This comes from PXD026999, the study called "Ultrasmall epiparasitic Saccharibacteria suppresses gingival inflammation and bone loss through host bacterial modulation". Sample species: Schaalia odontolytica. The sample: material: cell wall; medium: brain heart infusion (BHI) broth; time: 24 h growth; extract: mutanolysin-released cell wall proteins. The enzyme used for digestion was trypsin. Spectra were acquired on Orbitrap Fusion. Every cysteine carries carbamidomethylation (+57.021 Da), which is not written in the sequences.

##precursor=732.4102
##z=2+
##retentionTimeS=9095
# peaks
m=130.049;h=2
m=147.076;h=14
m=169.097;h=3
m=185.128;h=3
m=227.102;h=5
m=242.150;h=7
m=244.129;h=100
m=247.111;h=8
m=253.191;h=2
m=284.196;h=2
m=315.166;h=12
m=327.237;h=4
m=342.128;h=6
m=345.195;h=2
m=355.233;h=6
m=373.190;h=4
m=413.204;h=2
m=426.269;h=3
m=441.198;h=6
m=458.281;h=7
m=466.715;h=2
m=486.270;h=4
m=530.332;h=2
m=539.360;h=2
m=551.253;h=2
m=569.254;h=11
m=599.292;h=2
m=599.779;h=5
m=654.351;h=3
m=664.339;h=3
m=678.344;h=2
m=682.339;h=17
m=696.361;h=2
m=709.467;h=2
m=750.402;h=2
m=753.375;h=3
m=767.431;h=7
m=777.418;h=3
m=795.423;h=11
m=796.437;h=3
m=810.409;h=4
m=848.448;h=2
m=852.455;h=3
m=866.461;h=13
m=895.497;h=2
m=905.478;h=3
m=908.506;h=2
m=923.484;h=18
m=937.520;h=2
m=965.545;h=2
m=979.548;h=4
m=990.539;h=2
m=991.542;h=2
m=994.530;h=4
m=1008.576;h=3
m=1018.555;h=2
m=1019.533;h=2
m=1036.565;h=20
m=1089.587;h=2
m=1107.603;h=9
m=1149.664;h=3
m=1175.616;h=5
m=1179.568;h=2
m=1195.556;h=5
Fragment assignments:
* 147.076 = y1 +Q
* 244.129 = y2 +P
* 315.166 = y3 +A
* 185.128 = b2 +LA
* 242.150 = b3 +G
* 355.233 = b4 +L
* 696.361 = b7 +PDE
* 795.423 = b8 +V
* 923.484 = b9 +Q
* 1036.565 = b10 +L
* 130.049 = y1-NH3
* 227.102 = y2-NH3
* 678.344 = b7-H2O
* 777.418 = b8-H2O
* 905.478 = b9-H2O
* 1018.555 = b10-H2O
* 1019.533 = b10-NH3
* 327.237 = a4
* 767.431 = a8
* 1008.576 = a10
* 169.097 = internal AP
* 342.128 = internal PDE
* 426.269 = internal QLLA
* 441.198 = internal PDEV
* 569.254 = internal PDEVQ
* 682.339 = internal PDEVQL
Rank 1: LAGLPDEVQLLAPQ (0.99)
PTMs: none
Formula: C66H110N16O21
Measured neutral mass: 1462.806 Da